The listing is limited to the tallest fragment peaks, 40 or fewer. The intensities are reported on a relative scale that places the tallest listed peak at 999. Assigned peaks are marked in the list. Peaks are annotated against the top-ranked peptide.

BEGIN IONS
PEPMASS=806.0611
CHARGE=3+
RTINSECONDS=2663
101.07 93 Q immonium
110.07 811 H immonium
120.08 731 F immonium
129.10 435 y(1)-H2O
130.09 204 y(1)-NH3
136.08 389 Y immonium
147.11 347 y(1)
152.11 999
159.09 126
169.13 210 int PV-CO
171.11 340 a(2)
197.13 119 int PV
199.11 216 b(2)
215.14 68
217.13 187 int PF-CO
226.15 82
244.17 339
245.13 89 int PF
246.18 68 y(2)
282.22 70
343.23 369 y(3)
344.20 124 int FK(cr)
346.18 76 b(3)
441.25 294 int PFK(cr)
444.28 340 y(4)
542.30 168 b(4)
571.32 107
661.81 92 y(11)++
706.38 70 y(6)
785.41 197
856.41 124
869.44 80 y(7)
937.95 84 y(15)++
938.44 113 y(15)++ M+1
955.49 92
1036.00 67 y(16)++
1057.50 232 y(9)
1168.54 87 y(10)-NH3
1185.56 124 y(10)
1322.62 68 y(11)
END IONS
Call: TPFK(cr)LEFYHQGMYFDTPVK - 99%
Mods: crotonylation on K4; Elemental formula: C117H162N24O30S; Error: +0.2 ppm; Share of listed intensity explained: 75%; Cleavages seen: 12 of 18; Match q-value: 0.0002; Protein: Glucans biosynthesis protein G (mdoG, P67556); Location: 76-94; Protein's organism: Escherichia coli; Precursor neutral mass: 2415.161 Da

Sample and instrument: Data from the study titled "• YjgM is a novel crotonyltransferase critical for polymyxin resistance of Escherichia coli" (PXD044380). Sample species: Escherichia coli. Digestion was done with trypsin. Instrument = Q Exactive; fragmentation = HCD.